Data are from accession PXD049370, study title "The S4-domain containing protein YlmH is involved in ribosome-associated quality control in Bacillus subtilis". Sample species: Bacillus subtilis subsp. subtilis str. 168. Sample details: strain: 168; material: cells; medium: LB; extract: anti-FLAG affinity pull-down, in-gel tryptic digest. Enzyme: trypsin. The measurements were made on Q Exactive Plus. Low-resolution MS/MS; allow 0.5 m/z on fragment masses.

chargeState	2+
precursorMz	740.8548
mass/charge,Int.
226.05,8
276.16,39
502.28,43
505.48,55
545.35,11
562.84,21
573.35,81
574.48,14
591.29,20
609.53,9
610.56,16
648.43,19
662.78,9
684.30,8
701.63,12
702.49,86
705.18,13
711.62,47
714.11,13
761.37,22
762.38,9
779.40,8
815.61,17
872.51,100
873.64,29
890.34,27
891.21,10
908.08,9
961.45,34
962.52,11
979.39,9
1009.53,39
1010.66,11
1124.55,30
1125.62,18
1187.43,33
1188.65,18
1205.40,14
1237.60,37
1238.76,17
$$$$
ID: [Acetyl]-NSIDHGIEAPETR, good
Formula: C61H97N19O24
Monoisotopic mass: 1479.6954 Da
Intensity explained: 80%
Bond coverage: 10 of 12
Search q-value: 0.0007
Protein's organism: Bacillus subtilis
Fragment assignments:
b2-H2O	226.05
y2	276.16
y4	502.28
y9++	505.48
y10++	562.84
y5	573.35
y5 iso1	574.48
b5-H2O	591.29
y11-H2O++	610.56
y12++	662.78
y6-H2O	684.30
y6	702.49
b7-H2O	761.37
b7	779.40
y7	815.61
y8	872.51
y8 iso1	873.64
b8-H2O	890.34
b8-H2O iso1	891.21
b9-H2O	961.45
b9-H2O iso1	962.52
b9	979.39
y9	1009.53
y9 iso1	1010.66
y10	1124.55
y10 iso1	1125.62
y11	1237.60
y11 iso1	1238.76